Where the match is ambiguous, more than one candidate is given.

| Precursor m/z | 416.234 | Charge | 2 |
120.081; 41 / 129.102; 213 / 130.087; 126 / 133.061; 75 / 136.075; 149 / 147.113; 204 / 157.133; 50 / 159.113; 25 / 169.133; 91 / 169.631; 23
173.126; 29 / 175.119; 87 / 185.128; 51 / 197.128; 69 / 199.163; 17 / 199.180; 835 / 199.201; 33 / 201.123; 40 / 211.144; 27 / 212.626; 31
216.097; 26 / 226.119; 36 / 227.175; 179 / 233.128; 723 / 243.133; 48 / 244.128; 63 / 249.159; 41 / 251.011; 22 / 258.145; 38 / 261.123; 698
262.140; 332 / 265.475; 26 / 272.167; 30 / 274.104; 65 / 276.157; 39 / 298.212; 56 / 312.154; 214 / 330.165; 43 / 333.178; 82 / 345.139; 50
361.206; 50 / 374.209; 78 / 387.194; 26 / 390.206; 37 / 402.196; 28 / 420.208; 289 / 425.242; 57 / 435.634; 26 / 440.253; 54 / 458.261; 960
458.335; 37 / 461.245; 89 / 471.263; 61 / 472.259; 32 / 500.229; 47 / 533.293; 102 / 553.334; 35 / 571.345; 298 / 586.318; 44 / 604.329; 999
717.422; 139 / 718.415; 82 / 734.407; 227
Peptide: PYIPVDK [very strong]
PTMs: none
Chemical formula: C40H62N8O11
Monoisotopic mass: 830.4538 Da
Intensity explained: 54%
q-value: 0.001
Precursor neutral mass: 830.453 Da
Fragment ions: 147.113 [y1] | 262.140 [y2] | 361.206 [y3] | 458.261 [y4] | 571.345 [y5] | 734.407 [y6] | 261.123 [b2] | 374.209 [b3] | 471.263 [b4] | 129.102 [y1-H2O] | 130.087 [y1-NH3] | 244.128 [y2-H2O] | 440.253 [y4-H2O] | 553.334 [y5-H2O] | 233.128 [a2] | 169.133 [internal-PV-CO] | 197.128 [internal-PV] | 211.144 [internal-IP] | 312.154 [internal-PVD] | 425.242 [internal-IPVD] | 136.075 [imm Y]

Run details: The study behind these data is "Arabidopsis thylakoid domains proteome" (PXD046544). The sample was obtained from Arabidopsis thaliana. Thylakoids from rosettes solubilised with digitonin, fractions pelleted by differential centrifugation; short SDS-PAGE, in-gel trypsin digestion; C18 nanoLC 60 min gradient, Q Exactive HF data-dependent MS/MS, iRT peptides spiked. Sample conditions: strain: Col-0; genotype: wild type; material: thylakoid stroma lamellae fraction. Digested with trypsin. MS/MS fragmentation: HCD.